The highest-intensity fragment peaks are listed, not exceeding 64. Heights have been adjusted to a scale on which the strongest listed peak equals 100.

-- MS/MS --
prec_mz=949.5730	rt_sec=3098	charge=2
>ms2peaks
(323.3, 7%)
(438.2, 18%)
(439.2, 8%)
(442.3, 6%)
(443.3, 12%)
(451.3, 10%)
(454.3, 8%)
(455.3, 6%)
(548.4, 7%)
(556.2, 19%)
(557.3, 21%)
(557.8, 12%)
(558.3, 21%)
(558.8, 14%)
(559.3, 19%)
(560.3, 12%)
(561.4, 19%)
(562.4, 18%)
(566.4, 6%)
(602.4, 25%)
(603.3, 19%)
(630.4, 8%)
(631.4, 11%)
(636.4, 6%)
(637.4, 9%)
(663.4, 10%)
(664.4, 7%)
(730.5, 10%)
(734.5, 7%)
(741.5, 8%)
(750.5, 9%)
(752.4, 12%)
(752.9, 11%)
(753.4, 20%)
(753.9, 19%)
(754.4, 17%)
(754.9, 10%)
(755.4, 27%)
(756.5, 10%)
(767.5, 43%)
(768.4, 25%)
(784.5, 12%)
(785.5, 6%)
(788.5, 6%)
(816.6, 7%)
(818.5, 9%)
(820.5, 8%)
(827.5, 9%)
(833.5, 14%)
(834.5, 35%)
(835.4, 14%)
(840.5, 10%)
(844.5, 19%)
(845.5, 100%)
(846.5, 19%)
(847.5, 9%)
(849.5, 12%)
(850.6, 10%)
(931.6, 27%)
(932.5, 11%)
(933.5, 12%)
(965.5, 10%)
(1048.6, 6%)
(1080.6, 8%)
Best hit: [iTRAQ8plex]-K[iTRAQ8plex]LN[Deamidated]DAQAPK[iTRAQ8plex] 65%
Measured neutral mass: 1897.131 Da
Peak identities:
y3-NH3+ 602.4
b2-NH3+ 833.5
y6+ 933.5
y1+ 451.3
b3+ 965.5
y4-NH3+ 730.5
y5+ 818.5
b4+ 1080.6
y2+ 548.4
y7+ 1048.6

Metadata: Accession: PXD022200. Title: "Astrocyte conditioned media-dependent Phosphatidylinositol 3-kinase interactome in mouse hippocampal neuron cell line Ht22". The sample was prepared from Mus musculus. The protein sample was treated with trypsin for digestion. The spectra come from Orbitrap Fusion, and fragmentation was by CID. Fragments were measured at unit resolution, so match them within 0.5 m/z.